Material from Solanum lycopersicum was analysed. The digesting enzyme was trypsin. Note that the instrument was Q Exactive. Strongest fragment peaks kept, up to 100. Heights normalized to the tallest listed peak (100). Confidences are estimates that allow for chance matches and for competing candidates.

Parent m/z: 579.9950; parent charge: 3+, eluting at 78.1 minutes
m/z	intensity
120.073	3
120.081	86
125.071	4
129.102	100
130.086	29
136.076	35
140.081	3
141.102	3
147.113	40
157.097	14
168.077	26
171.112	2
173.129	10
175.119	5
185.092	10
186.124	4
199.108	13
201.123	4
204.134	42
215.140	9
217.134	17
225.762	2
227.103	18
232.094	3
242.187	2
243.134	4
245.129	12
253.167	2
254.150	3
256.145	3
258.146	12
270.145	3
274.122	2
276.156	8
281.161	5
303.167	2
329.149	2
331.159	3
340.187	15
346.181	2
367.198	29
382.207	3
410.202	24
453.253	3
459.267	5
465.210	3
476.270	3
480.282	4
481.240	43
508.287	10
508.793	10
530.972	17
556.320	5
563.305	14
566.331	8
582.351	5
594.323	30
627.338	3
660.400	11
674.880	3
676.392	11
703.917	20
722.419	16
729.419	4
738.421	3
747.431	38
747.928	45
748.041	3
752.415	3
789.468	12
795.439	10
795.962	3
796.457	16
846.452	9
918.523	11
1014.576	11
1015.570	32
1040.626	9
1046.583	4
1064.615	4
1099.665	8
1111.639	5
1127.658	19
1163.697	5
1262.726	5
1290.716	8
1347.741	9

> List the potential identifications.
FPSSGVVLRPAFIYGK, near certain

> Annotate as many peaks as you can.
129.102 y1-H2O; 120.081 Imm-F; 747.928 y14 2+ 13C; 204.134 y2; 147.113 y1; 747.431 y14 2+; 136.076 Imm-Y; 367.198 y3; 130.086 y1-NH3; 703.917 y13 2+; 217.134 a2; 530.972 y15 3+; 245.129 b2; 660.400 y12 2+; 795.439 y7; 582.351 y10 2+; 1163.697 y10; 556.320 b11 2+; 1111.639 b11; 480.282 y4; 186.124 y2-H2O; 1064.615 y9; 331.159 internal-SSGV; 476.270 y8 2+; 738.421 y14-H2O 2+; 795.962 y15 2+; 232.094 internal-SSG; 627.338 y5